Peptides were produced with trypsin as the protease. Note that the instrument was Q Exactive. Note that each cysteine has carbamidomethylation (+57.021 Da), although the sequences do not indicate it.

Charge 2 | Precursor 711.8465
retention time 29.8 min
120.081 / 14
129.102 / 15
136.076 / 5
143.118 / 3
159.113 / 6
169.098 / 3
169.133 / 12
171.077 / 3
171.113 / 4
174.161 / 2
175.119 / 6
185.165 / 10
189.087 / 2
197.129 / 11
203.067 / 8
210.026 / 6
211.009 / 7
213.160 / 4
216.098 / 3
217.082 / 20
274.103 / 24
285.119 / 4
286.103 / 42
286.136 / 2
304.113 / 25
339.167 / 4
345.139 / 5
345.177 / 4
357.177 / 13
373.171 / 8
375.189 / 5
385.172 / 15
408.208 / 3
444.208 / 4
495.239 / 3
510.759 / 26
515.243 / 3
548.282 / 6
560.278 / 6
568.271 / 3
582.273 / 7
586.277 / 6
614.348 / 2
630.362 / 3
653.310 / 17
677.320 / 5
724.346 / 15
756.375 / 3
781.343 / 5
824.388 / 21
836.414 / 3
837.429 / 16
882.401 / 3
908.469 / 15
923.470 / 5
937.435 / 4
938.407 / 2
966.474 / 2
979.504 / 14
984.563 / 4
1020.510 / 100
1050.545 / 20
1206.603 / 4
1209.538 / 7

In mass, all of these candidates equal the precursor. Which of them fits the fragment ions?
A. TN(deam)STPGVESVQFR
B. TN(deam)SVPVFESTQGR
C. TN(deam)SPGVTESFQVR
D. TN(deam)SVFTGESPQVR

B, peptide TN(deam)SVPVFESTQGR. Matches (b and y ions) = 4 for A, 10 for B, 4 for C and 6 for D.

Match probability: 98%
Ions assigned:
* 120.08 = F immonium
* 169.13 = int. VP-CO
* 175.12 = y1+
* 189.09 = a2+
* 197.13 = int. VP
* 203.07 = int. N(deam)S
* 217.08 = b2+
* 286.10 = b3-H2O+
* 304.11 = b3+
* 339.17 = y6++
* 385.17 = b4-H2O+
* 510.76 = y9++
* 548.28 = y5+
* 582.27 = b6-NH3+
* 677.32 = y6+
* 824.39 = y7+
* 1020.51 = y9+
* 1206.60 = y11+